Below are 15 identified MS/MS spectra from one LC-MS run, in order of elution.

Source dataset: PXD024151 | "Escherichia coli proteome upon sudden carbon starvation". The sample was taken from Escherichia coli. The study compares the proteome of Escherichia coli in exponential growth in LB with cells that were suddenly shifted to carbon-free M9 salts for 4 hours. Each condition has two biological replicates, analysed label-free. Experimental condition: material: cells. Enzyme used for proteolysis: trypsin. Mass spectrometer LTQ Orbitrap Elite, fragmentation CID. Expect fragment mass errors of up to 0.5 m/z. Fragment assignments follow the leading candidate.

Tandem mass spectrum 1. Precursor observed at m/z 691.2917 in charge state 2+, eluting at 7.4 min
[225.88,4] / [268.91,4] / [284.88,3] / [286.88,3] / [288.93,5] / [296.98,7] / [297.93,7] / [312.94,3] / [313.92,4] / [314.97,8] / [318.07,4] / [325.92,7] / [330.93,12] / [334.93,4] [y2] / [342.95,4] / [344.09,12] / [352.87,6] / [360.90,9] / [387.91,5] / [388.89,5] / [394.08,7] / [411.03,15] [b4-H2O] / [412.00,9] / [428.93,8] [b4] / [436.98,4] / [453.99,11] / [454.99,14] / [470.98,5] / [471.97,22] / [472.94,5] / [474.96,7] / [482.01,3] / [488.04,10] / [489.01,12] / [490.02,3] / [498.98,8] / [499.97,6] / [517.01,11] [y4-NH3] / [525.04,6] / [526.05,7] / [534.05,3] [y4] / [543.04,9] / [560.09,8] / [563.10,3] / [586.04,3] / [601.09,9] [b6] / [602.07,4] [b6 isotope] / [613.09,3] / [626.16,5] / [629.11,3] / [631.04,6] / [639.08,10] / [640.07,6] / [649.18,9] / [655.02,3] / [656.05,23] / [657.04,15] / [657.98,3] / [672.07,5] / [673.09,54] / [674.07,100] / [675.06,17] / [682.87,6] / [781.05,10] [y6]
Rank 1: SANRGDC(+57.02)SQAC(+57.02)R (fairly confident, 90%)
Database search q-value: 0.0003
Protein match: 23S rRNA 5-hydroxycytidine C2501 synthase (rlhA, P76104)

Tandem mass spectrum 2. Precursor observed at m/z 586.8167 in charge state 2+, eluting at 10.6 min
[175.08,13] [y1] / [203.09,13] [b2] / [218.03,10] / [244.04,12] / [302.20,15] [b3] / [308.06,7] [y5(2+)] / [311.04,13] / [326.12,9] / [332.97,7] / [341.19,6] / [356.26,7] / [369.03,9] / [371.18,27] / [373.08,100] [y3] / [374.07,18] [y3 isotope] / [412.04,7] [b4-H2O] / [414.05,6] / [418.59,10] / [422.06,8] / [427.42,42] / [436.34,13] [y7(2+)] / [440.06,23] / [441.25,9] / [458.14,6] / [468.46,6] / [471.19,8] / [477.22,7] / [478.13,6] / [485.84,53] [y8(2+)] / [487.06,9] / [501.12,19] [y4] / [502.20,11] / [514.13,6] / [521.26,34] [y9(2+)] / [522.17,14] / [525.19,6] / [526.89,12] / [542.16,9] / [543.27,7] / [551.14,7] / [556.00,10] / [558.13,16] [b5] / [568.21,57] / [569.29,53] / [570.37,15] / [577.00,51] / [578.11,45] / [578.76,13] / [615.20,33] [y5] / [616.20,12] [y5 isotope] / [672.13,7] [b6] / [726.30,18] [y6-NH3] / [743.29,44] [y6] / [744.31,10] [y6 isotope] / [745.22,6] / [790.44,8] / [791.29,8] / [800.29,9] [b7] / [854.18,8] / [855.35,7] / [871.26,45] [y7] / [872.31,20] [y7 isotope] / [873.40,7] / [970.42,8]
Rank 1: MAVQQNKPTR (confident, 99%)
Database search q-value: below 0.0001
Protein match: Large ribosomal subunit protein bL32 (rpmF, P0A7N5)

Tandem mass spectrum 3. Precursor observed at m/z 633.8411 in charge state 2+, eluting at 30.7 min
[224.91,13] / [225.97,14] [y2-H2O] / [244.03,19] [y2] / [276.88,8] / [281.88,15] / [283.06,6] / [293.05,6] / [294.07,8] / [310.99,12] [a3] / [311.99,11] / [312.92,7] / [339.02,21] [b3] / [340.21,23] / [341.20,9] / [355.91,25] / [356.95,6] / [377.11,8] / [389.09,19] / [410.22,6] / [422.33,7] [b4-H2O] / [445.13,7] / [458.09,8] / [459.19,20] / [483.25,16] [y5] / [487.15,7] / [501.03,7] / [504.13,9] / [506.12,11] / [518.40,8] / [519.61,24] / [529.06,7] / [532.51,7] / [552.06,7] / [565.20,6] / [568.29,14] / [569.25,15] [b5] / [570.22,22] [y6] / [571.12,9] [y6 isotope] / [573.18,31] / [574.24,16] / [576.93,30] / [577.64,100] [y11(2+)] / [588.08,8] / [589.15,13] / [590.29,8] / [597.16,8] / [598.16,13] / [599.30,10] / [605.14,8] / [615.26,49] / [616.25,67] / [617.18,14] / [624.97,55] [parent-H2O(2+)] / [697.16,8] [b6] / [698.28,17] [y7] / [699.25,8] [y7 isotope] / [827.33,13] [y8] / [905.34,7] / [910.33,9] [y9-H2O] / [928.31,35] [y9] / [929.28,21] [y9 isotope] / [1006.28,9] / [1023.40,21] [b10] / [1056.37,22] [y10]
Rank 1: LPQTEQSPAAPK (confident, 99%)
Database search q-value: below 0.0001
Protein match: Probable phospholipid transport protein YdbH (ydbH, P52645)

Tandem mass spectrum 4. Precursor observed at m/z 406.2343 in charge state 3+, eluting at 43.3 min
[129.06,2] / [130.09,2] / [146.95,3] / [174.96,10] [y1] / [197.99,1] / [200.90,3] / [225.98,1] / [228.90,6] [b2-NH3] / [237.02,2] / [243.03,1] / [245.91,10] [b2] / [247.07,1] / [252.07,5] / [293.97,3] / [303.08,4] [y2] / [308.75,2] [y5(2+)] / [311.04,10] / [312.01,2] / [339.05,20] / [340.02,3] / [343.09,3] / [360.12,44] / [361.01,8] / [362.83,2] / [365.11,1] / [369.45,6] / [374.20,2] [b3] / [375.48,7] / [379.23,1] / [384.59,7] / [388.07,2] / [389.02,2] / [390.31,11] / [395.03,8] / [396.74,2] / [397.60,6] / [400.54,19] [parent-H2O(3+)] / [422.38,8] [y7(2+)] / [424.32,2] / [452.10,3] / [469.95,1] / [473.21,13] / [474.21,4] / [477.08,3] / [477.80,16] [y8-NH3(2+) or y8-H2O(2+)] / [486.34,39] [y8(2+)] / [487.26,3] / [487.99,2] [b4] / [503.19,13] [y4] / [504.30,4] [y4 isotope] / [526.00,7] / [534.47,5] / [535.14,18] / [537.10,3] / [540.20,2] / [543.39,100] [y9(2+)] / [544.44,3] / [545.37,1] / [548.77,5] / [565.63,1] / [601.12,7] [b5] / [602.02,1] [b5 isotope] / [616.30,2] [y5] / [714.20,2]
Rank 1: MNQNLLVTKR (confident, 99%)
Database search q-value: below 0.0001
Protein match: Ribonucleoside-diphosphate reductase 1 subunit alpha (nrdA, P00452)

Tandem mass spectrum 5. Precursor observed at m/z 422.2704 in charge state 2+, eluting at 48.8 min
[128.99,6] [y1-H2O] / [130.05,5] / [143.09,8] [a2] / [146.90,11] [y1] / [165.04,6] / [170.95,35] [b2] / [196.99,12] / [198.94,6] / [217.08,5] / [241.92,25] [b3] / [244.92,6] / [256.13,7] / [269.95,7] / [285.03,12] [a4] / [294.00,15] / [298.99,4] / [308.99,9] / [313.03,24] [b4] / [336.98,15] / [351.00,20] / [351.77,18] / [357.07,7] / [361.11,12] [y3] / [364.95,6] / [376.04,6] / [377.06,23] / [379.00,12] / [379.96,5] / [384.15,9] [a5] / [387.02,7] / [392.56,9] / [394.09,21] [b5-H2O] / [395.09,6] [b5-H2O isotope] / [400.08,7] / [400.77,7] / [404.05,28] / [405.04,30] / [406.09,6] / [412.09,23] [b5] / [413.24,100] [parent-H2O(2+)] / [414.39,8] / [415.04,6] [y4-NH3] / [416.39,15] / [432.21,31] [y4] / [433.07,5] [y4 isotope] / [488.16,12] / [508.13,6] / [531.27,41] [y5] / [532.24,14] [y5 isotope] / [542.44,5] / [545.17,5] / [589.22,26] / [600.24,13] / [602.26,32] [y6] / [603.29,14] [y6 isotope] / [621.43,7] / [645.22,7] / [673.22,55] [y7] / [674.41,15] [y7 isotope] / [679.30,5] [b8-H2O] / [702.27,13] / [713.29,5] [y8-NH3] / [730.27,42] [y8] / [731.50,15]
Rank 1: LGAAVATLK (confident, 99%)
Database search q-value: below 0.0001
Protein match: Gamma-aminobutyraldehyde dehydrogenase (patD, Q8X9W5)

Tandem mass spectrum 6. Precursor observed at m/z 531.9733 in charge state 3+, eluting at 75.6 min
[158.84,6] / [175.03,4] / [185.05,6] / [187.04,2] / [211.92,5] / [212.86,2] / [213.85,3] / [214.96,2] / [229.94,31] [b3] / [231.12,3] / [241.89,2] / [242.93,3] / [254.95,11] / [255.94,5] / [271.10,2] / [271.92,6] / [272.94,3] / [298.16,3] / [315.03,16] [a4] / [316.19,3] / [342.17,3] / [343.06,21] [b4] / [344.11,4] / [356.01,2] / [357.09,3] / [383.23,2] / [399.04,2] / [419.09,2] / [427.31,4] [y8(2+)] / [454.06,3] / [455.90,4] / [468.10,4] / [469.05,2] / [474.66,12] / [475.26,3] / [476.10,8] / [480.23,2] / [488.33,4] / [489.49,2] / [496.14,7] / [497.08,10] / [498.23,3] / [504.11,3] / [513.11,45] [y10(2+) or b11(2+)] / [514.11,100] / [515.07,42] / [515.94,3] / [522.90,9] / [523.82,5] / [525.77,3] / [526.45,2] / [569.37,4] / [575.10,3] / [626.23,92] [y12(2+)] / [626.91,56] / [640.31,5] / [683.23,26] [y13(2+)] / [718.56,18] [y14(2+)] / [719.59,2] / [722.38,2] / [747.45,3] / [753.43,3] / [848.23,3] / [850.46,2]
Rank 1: TGALPEDGVIARPLGK (fairly confident, 90%)
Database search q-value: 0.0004
Protein match: Uncharacterized HTH-type transcriptional regulator YhjC (yhjC, P37641)

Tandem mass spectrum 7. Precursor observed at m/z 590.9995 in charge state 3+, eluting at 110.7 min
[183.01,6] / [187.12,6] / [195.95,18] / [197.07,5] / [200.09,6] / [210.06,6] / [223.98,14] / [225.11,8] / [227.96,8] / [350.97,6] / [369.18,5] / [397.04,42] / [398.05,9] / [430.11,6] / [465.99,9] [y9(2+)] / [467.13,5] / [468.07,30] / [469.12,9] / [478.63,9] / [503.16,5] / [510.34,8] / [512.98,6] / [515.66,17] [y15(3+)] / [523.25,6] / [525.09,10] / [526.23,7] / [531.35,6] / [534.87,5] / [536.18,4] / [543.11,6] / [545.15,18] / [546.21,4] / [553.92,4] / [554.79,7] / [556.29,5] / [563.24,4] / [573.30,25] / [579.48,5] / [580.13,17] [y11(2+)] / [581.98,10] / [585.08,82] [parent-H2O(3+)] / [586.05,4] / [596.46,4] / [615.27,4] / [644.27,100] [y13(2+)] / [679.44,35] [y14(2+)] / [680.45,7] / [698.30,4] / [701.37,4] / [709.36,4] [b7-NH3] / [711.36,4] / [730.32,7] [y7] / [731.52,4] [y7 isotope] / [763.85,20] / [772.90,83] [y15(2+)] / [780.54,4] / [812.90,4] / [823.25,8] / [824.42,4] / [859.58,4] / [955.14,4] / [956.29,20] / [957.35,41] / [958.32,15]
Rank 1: QVWAGAIDTVGDKVLAK (confident, 99%)
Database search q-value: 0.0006
Protein match: Probable acrylyl-CoA reductase AcuI (acuI, P26646)

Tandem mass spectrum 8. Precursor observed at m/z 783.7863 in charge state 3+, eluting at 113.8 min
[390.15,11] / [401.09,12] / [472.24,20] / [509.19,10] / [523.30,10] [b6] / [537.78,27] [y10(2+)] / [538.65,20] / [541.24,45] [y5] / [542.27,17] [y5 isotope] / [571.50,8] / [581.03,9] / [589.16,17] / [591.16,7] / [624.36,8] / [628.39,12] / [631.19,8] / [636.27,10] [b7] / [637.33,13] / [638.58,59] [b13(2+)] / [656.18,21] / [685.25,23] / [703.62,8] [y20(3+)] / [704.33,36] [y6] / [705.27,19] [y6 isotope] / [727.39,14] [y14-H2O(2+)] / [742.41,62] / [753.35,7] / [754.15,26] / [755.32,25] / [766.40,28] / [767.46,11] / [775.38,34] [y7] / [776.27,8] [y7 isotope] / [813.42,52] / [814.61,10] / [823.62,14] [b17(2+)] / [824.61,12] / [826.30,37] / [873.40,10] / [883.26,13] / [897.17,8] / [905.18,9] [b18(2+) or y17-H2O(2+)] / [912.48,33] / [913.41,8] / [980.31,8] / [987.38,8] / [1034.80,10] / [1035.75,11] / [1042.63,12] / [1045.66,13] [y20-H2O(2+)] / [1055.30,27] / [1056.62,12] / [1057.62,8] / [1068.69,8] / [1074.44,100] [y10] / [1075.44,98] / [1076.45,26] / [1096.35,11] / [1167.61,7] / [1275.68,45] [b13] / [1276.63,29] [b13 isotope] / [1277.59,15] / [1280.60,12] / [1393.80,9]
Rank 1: AGIPLALNKLNAVPTTAYPTPAR (fairly confident, 90%)
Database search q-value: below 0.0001
Protein match: dTDP-4-dehydrorhamnose reductase (rfbD, P37760)

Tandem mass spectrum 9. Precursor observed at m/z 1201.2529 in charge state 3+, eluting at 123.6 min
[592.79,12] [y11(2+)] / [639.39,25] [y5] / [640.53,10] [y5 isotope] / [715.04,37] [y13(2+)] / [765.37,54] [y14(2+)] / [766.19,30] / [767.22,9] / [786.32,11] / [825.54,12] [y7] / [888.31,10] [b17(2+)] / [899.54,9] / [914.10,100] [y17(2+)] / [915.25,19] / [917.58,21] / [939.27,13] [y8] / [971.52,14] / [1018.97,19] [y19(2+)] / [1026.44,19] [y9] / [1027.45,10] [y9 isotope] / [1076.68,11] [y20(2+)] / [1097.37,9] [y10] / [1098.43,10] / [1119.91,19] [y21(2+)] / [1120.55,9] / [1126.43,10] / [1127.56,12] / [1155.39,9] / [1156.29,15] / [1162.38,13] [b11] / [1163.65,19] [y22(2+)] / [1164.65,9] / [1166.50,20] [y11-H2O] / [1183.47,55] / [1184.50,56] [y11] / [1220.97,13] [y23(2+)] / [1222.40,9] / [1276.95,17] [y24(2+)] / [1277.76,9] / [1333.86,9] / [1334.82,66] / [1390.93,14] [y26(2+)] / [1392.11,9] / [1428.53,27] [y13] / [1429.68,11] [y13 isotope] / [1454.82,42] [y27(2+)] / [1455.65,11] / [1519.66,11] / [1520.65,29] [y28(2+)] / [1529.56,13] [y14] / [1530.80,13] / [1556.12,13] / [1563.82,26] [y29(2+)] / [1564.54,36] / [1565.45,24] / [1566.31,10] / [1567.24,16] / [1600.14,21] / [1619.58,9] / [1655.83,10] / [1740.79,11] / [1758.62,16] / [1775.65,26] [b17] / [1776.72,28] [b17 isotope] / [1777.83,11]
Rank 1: TTTTASMQINLNSSDPLPTVTPFSASNADSYNKK (confident, 99%)
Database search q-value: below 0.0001
Protein match: Flagellar hook protein FlgE (flgE, P75937)

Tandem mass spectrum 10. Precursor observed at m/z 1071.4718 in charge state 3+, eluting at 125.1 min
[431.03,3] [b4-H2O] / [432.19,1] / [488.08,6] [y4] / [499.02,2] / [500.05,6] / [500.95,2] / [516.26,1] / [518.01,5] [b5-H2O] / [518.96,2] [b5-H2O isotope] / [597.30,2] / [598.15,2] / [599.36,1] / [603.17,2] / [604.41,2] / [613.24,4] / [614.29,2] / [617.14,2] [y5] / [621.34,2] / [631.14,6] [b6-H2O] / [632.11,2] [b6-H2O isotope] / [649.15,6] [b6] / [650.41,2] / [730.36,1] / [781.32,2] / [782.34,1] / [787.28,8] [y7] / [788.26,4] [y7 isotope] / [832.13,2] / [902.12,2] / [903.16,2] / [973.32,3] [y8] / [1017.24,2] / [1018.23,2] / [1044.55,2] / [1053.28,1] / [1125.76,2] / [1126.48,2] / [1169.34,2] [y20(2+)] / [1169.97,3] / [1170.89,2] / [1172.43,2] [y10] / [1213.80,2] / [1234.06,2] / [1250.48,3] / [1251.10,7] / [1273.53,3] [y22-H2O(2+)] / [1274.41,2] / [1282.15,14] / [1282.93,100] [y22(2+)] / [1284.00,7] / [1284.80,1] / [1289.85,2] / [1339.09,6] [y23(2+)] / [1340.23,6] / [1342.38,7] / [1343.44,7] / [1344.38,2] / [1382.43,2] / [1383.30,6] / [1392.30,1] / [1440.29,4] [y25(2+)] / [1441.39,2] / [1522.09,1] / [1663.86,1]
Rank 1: EGFDSLPESSEQEDDM(+15.99)LDKAWGLEPESR (confident, 99%)
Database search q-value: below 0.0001
Protein match: 2Fe-2S ferredoxin (fdx, P0A9R5)

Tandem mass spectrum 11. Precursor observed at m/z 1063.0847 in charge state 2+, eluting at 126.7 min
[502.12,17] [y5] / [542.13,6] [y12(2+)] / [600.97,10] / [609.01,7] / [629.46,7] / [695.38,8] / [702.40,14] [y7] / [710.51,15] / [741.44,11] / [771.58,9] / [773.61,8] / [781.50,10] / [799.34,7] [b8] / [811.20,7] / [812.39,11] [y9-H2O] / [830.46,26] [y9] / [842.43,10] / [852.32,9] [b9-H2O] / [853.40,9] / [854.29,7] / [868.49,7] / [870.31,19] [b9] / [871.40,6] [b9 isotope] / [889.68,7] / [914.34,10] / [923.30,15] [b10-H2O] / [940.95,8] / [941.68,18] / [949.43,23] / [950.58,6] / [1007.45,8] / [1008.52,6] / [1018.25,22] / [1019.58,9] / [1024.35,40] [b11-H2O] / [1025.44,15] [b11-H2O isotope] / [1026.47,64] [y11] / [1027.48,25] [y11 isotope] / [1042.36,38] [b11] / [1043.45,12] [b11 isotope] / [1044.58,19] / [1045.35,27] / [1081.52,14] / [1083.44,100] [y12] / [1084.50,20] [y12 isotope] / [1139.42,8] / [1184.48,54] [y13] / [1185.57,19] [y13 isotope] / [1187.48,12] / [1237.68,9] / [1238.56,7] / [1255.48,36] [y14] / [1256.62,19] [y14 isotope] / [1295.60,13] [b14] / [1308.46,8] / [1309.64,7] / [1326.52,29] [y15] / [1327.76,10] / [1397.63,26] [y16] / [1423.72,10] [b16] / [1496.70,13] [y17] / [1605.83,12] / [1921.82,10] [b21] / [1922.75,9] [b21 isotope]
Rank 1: EGETLVVAAATGPVGATVGQIGK (confident, 99%)
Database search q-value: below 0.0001
Protein match: NADPH-dependent curcumin reductase (curA, P76113)

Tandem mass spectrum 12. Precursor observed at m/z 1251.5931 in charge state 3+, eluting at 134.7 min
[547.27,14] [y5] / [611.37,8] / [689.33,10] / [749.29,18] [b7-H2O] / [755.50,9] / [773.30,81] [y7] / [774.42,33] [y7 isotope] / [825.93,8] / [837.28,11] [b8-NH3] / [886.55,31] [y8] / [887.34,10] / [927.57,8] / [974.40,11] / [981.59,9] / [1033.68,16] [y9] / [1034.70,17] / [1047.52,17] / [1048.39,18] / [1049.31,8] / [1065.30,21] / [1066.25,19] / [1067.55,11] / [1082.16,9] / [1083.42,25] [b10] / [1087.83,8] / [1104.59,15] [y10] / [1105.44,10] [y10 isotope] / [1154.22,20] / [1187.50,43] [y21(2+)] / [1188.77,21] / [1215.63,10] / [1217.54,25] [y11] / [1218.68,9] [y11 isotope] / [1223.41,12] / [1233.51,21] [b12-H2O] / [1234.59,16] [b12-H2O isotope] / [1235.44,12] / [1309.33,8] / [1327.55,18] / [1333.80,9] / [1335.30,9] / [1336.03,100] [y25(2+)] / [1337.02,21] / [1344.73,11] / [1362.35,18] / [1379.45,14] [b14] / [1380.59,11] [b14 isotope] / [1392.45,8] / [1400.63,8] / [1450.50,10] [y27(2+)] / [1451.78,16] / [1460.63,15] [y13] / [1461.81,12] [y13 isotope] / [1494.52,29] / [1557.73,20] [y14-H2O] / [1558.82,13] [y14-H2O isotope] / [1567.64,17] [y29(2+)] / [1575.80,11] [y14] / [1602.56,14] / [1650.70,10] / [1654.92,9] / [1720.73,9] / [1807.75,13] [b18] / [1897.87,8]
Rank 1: GQEGM(+15.99)TFSTQPAGAPDTDWLADKDIAFLPEGVDEK (fairly confident, 90%)
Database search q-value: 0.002
Protein match: Toxin-antitoxin biofilm protein TabA (tabA, P0AF96)

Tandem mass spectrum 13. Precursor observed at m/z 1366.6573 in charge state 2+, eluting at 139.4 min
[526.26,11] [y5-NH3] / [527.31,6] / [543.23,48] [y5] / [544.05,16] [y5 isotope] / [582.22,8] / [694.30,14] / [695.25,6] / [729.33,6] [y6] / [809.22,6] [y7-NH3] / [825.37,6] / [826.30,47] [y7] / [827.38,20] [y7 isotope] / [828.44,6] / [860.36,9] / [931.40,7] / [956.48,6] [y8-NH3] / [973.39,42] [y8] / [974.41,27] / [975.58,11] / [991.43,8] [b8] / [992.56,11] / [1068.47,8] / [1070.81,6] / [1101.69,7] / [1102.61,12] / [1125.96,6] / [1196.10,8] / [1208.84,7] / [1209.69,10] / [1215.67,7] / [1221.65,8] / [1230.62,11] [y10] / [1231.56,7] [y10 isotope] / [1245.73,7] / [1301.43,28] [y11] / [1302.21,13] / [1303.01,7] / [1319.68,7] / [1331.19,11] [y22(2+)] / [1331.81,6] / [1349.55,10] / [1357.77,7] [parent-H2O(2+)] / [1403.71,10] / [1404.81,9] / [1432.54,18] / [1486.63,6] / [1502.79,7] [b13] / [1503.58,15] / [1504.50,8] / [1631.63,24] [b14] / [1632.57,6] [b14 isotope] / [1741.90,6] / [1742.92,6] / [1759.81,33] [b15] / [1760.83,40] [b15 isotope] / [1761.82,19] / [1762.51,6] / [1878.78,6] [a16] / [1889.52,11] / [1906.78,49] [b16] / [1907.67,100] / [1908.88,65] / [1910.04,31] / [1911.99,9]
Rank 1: ALQNYYHTPELTAEQFPWPEALN (fairly confident, 90%)
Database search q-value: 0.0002
Protein match: Elongation factor P lysine hydroxylase (epmC, P76938)

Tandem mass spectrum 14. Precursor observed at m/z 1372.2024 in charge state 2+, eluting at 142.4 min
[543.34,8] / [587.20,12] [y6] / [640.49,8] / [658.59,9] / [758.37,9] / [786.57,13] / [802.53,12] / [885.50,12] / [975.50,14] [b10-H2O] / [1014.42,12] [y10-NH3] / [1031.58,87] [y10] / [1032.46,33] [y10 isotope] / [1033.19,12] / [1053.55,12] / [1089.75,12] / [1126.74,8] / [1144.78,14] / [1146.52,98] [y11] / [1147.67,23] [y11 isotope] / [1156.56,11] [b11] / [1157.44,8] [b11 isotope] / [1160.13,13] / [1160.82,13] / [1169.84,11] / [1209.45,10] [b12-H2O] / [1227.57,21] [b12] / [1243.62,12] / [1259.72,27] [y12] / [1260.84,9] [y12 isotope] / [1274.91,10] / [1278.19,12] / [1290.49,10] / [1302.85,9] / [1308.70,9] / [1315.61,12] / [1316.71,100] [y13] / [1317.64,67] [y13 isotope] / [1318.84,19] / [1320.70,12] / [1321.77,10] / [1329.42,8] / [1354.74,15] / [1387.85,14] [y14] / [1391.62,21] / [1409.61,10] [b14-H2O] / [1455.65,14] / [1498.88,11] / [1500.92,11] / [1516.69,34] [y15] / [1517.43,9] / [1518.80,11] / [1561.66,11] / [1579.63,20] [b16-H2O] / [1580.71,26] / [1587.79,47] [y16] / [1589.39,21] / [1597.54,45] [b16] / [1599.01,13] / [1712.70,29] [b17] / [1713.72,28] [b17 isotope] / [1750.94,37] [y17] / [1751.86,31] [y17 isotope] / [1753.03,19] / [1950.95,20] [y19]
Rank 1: TTTTAMVSSIYAEAGLDPTFVNGGLVK (fairly confident, 90%)
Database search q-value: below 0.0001
Protein match: UDP-N-acetylmuramate--L-alanine ligase (murC, P65471)

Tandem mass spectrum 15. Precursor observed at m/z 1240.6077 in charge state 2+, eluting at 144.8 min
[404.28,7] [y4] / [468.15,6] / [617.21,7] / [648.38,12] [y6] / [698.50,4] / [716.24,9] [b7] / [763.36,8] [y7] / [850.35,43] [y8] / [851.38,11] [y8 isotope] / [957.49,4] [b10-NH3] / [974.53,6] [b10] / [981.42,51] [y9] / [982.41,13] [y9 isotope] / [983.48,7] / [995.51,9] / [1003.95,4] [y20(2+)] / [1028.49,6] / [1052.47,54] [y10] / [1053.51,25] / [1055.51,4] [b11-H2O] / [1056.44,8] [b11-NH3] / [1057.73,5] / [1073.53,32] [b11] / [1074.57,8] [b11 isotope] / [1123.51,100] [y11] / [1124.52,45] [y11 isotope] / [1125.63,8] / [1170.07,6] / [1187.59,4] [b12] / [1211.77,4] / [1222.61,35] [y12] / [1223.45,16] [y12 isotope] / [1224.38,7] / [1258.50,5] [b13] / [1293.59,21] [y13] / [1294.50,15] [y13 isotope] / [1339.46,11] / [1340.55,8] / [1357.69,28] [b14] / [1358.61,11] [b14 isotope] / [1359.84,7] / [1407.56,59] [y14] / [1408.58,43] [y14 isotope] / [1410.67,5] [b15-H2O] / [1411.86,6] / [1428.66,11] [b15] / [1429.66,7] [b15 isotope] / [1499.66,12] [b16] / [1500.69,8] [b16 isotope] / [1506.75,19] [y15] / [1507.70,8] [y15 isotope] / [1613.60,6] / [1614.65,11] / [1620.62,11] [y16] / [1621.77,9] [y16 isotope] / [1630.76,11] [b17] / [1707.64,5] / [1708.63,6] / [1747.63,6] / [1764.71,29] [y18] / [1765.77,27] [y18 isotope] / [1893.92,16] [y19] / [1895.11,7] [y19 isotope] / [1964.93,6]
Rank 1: VMSGVLEGSNVNAVAAMSDMIASAR (confident, 99%)
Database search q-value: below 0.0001
Protein match: Flagellar basal-body rod protein FlgF (flgF, P75938)